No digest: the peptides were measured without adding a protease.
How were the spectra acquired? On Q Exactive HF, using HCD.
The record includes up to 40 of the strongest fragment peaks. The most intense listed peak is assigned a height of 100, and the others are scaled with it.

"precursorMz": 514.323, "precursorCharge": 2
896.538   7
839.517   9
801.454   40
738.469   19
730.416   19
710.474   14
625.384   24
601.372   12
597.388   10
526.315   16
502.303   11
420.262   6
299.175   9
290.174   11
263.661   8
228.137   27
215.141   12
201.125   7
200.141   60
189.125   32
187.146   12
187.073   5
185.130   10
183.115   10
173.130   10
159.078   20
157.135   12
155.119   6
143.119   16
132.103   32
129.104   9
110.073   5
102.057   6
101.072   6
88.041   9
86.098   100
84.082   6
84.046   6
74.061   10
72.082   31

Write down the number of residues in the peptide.
The peptide is 9 residues long.

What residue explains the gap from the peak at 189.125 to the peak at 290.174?
gap=101.049; residue=threonine (T); residue mass=101.048

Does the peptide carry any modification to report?
No, nothing to report.

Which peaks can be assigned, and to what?
y1 +L (132.103), y2 +G (189.125), y3 +T (290.174), b4 (526.315), b4 2+ (263.661), b5 +V (625.384), b6 +L (738.469), b7 +T (839.517), b7 2+ (420.262), b8 +G (896.538), a5 (597.388), a6 (710.474), int TG (159.078), int LT-CO (187.146), int LT (215.141), immonium V (72.082), immonium T (74.061), immonium Q-NH3 (84.046), immonium L/I (86.098), immonium Q (101.072)

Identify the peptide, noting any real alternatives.
RLQQVLTGL
Estimated confidence: confident, 98%
Next best: none
Probable second peptide in the scan: NLAEVVERV, 2+, precursor 514.80. Ions: b2 (228.137), b3 (299.175), y4 (502.303), y5 (601.372), y6 (730.416), y7 (801.454)